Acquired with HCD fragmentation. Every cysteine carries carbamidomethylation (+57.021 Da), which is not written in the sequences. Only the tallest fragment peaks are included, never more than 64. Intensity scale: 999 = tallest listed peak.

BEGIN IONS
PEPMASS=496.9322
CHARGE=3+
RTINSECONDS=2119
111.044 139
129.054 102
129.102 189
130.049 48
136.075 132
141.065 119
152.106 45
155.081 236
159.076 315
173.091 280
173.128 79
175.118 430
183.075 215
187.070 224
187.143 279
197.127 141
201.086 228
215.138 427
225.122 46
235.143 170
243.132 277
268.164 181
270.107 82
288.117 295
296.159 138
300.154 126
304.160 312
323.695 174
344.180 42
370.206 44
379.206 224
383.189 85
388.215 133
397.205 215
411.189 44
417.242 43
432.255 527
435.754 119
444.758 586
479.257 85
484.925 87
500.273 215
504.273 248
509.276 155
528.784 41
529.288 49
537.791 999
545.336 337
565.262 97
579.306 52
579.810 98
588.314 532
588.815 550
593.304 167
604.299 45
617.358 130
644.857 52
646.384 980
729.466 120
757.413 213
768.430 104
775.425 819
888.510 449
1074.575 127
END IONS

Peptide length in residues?
Its length is 13 residues.

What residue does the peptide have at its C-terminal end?
It is arginine (R).

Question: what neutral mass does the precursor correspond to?
1487.775 Da, which is the difference m/z − 1.00728 multiplied by 3.

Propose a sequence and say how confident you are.
EALTGELETLKER
Match confidence: near certain, 99%

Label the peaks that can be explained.
m/z 141.065: internal-TG-H2O
m/z 159.076: internal-TG
m/z 173.091: a(2)
m/z 175.118: y(1)
m/z 183.075: b(2)-H2O
m/z 187.070: internal-GE
m/z 187.143: internal-LT-CO
m/z 197.127: internal-LT-H2O
m/z 201.086: b(2)
m/z 215.138: internal-LT
m/z 225.122: internal-EL-H2O
m/z 243.132: internal-EL
m/z 270.107: internal-TGE-H2O
m/z 288.117: internal-TGE
m/z 296.159: b(3)-H2O
m/z 300.154: internal-GEL
m/z 304.160: y(2)
m/z 323.695: y(5) 2+
m/z 344.180: internal-LET
m/z 388.215: y(6) 2+
m/z 397.205: b(4)-H2O
m/z 432.255: y(3)
m/z 435.754: y(7)-H2O 2+
m/z 444.758: y(7) 2+
m/z 500.273: y(8)-H2O 2+
m/z 509.276: y(8) 2+
m/z 528.784: y(9)-H2O 2+
m/z 529.288: y(9)-H2O 2+ 13C
m/z 537.791: y(9) 2+
m/z 545.336: y(4)
m/z 579.306: y(10)-H2O 2+
m/z 588.314: y(10) 2+
m/z 588.815: y(10) 2+ 13C
m/z 644.857: y(11) 2+
m/z 646.384: y(5)
m/z 757.413: y(6)-H2O
m/z 775.425: y(6)
m/z 888.510: y(7)
m/z 1074.575: y(9)

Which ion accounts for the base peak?
The peak at m/z 537.791 comes from y(9) 2+, that is, the last 9 residues (GELETLKER), charge 2+.

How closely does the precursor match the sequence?
The calculated m/z comes out at 496.9350, for an error of -5.6 ppm.